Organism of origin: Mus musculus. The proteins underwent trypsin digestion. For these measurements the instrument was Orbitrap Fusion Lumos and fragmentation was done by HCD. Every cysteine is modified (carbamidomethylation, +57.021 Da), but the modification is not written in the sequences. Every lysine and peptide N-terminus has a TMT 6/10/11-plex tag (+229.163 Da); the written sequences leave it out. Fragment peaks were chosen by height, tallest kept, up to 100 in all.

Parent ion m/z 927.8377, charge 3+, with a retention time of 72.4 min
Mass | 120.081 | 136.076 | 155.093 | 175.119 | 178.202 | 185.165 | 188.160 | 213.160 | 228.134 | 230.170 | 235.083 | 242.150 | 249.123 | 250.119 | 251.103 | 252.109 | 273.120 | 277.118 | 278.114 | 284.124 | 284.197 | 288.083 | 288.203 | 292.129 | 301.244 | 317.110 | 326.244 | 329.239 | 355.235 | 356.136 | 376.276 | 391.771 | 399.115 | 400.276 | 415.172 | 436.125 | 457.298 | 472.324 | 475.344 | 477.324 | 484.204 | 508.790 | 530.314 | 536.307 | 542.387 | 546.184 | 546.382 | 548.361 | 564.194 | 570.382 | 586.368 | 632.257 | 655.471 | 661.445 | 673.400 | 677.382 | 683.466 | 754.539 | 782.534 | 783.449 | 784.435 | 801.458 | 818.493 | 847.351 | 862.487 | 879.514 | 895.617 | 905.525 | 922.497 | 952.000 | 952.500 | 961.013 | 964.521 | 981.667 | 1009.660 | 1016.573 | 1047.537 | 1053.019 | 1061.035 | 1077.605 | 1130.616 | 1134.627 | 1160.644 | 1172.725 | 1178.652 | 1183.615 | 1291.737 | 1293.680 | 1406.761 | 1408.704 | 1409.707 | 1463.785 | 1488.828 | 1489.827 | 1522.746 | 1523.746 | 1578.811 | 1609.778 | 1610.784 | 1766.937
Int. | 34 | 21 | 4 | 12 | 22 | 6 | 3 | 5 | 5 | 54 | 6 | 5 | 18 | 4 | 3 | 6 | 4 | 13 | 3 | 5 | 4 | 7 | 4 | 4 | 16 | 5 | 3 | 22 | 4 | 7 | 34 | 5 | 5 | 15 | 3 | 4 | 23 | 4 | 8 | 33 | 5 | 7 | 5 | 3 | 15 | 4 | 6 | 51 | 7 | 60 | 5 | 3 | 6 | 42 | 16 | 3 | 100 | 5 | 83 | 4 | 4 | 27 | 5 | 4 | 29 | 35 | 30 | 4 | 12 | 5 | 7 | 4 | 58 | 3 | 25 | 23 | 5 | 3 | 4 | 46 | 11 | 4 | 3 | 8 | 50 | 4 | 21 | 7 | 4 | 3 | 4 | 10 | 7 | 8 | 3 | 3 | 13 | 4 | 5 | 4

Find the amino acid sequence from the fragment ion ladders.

The neutral mass calculated from the precursor m/z 927.8377 and charge 3+ is 2780.491 Da.

y ladder, starting at 19.018 for water plus a proton, read from the C-terminus:
y1 376.276: +357.258 = K(+229.16)
y2 477.324: +101.048 = T
y3 548.361: +71.037 = A
y4 661.445: +113.084 = L/I
y? 879.514: +218.069 = tentatively A + M(+15.99), or M + S, order unknown
y? 1016.573: +137.059 = H
y? 1130.616: +114.043 = N
y? 1293.680: +163.064 = Y
y? 1408.704: +115.024 = D
y? 1522.746: +114.042 = N
y? 1609.778: +87.032 = S
How far from the last y ion to MH+? 1171.72 = an unassigned stretch

b-ion series, N-terminus onward, starting at 1.007 (a proton):
b1 329.239: +328.232 = V with the terminal +229.16
b2 400.276: +71.037 = A
b3 457.298: +57.022 = G
b4 570.382: +113.084 = L/I
b5 683.466: +113.084 = L/I
b6 782.534: +99.068 = V
b7 895.617: +113.083 = L/I
b8 1009.660: +114.043 = N
b9 1172.725: +163.065 = Y
b? 1488.828: +316.103 = an unassigned stretch

Partial sequence: VAGLLVLNYSNDYNH[218.069]LATK. Any L could be I.

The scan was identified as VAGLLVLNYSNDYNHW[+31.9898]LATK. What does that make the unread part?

- W[+31.9898]: calculated 218.069, observed 218.069
The whole peptide comes to 2780.490 Da, against 2780.491 measured.

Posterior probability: 90%
Labelled peaks:
b5 683.466
b6 782.534
b4 570.382
intact tag 230.170
y3 548.361
y4 661.445
y5 879.514
y1 376.276
y2 477.324
b7 895.617
y5-NH3 862.487
b8 1009.660
y6 1016.573
b3 457.298
b1 329.239
Imm-Y 136.076
a1 301.244
b2 400.276
a4 542.387
y7 1130.616
b9 1172.725
b12 isotope 1489.827
y6++ 508.790
b12 1488.828
y8 1293.680
b15++ isotope 952.500
int(HW[+31.9898]) 356.136
int(NH) 252.109
a5 655.471
int(LV-CO) 185.165
int(LN) 228.134
int(SND) 317.110
y11 isotope 1610.784
a6 754.539
int(AGL) 242.150
b15++ 952.000
int(LV) 213.160
y11 1609.778
int(GLL) 284.197
int(NY-CO) 250.119
int(AGLL) 355.235
y9 isotope 1409.707
b16++ 1061.035
int(YS) 251.103
a8 981.667
y10 isotope 1523.746
y9 1408.704
int(NY) 278.114
int(YNH) 415.172
int(LLV) 326.244
y10 1522.746